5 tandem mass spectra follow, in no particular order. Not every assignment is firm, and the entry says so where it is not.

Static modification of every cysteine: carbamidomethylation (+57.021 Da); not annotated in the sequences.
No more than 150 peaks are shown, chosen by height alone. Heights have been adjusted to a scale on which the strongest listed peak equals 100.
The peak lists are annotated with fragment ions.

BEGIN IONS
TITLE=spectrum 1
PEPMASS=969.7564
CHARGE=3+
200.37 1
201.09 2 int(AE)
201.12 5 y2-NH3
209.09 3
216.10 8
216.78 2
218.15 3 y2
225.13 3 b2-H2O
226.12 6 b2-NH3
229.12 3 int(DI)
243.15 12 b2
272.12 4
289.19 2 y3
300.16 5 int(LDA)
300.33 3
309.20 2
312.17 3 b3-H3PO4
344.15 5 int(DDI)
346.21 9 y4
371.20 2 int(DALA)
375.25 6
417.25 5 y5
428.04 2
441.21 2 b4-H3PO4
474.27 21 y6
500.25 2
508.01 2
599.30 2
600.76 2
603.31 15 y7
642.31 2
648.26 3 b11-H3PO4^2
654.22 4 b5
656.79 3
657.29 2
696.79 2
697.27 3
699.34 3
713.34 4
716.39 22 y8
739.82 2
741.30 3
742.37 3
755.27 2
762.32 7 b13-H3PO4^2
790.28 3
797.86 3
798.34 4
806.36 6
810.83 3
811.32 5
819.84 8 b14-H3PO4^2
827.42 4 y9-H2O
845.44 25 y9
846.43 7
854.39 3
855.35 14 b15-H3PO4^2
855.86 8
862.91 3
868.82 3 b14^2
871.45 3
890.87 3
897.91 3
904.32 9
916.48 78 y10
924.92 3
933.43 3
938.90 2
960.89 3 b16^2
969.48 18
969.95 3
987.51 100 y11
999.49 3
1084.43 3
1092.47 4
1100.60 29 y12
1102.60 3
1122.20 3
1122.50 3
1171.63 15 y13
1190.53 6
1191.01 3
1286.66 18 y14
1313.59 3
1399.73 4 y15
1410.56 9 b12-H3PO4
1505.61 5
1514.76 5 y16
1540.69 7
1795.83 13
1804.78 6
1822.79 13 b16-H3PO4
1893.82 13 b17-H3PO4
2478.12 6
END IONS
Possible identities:
- NKS[+79.9663]EDS[+79.9663]TKDDIDLDALAAEIEGAGAAK [60%]
- NKS[+79.9663]EDST[+79.9663]KDDIDLDALAAEIEGAGAAK [40%]
Protein's organism: Homo sapiens; Precursor neutral mass: 2906.247 Da

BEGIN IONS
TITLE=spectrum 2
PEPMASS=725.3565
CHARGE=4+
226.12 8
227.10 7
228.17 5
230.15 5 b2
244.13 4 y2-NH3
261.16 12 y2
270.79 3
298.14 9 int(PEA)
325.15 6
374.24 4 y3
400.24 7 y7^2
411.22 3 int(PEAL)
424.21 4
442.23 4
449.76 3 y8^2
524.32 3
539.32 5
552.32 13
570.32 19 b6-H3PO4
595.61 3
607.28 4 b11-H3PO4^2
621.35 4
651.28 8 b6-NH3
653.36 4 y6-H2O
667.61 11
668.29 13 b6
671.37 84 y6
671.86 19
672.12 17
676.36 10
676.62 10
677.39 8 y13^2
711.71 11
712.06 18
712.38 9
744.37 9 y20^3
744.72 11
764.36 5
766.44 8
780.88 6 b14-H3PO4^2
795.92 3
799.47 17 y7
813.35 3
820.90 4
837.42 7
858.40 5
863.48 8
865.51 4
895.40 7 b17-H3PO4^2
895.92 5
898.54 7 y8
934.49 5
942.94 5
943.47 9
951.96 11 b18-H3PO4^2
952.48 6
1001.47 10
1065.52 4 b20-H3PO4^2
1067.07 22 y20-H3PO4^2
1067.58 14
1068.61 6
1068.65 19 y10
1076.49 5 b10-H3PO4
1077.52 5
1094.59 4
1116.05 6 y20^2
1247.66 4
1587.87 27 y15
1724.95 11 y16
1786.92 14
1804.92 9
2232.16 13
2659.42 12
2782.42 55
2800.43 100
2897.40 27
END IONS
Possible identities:
- KTGT[+79.9663]TVPES[+79.9663]IHSFIGDGLVKPEALNK [65%]
- KTGTT[+79.9663]VPES[+79.9663]IHSFIGDGLVKPEALNK [25%]
- KT[+79.9663]GTTVPES[+79.9663]IHSFIGDGLVKPEALNK [5%]
Protein's organism: Homo sapiens; Precursor neutral mass: 2897.397 Da

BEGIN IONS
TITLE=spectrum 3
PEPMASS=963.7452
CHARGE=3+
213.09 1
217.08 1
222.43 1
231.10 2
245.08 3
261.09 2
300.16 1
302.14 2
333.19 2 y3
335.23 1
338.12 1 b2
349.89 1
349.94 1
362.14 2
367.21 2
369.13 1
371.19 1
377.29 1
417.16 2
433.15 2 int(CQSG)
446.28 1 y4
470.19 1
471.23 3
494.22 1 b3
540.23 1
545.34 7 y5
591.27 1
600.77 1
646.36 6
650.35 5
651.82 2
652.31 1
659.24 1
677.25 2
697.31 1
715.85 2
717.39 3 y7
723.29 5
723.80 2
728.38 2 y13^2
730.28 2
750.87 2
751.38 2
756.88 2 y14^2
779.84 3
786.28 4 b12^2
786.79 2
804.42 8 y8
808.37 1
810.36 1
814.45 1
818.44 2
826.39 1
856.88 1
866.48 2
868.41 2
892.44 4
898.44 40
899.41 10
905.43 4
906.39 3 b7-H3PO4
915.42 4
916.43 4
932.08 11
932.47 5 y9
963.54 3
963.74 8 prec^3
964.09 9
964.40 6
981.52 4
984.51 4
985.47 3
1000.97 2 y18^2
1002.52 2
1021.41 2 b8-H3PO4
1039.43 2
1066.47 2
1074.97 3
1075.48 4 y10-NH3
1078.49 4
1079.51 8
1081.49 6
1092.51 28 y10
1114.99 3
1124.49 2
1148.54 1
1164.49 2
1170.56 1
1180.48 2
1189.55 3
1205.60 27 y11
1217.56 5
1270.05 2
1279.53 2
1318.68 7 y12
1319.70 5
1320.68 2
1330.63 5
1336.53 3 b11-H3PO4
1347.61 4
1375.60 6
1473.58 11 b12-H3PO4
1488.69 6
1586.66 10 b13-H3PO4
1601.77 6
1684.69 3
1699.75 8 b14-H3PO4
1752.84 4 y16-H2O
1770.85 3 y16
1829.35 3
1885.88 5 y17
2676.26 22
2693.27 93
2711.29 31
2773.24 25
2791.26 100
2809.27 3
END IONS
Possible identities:
- RT[+79.9663]RS[+79.9663]VEDDEEGHLICQSGDVLSAR [99%]
Formula: C109H183N37O49P2S; Precursor error: -0.8 ppm; Protein's organism: Homo sapiens; Precursor neutral mass: 2888.214 Da

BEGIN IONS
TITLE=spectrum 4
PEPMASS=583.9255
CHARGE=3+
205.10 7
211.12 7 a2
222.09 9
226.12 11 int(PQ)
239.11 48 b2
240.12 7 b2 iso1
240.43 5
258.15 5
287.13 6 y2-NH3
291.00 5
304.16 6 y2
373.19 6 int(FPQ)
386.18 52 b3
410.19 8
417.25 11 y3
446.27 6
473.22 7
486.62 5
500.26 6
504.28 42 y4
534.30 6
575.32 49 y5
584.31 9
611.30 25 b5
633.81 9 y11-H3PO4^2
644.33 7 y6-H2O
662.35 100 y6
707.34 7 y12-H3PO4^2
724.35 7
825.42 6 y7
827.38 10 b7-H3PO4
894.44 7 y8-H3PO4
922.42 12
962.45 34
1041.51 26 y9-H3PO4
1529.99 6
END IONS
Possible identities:
- THFPQFS[+79.9663]YSASIRE [99%]
Formula: C76H109N20O26P; Precursor error: -0.7 ppm; Protein's organism: Homo sapiens; Precursor neutral mass: 1748.755 Da

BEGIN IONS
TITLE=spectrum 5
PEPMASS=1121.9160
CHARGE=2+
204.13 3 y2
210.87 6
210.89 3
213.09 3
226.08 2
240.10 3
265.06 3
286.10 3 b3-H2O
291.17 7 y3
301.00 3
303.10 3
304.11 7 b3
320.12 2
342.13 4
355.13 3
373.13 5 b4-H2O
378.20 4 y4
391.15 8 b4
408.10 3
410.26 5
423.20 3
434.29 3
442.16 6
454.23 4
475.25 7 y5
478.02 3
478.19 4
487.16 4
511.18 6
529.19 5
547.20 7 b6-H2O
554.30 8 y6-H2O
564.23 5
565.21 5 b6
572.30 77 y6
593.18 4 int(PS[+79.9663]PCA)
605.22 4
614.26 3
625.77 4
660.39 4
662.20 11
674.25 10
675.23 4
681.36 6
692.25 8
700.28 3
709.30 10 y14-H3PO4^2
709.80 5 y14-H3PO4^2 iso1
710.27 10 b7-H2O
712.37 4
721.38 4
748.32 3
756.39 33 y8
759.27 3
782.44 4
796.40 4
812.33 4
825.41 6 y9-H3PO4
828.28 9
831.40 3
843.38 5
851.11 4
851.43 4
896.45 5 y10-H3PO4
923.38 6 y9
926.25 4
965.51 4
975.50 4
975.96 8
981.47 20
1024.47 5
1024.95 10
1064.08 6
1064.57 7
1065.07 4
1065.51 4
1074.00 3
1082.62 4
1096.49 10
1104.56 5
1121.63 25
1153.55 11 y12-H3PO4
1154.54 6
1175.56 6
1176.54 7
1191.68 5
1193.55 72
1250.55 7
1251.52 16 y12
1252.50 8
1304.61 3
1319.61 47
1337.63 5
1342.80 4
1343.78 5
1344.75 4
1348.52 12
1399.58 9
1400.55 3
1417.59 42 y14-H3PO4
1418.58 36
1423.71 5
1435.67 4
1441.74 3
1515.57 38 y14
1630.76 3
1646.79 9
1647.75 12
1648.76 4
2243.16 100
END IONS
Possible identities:
- STDSSSYPS[+79.9663]PCAS[+79.9663]PSPPSSGK [98%]
Formula: C85H133N23O42P2S; Precursor error: +0.0 ppm; Protein's organism: Homo sapiens; Precursor neutral mass: 2241.817 Da

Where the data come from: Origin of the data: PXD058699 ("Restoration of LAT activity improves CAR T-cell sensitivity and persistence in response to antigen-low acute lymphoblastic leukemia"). The sample material stems from Homo sapiens. Protein cleavage by trypsin. The measurements were made on Q Exactive HF-X. Note that fragments of known charge are reported as if singly charged.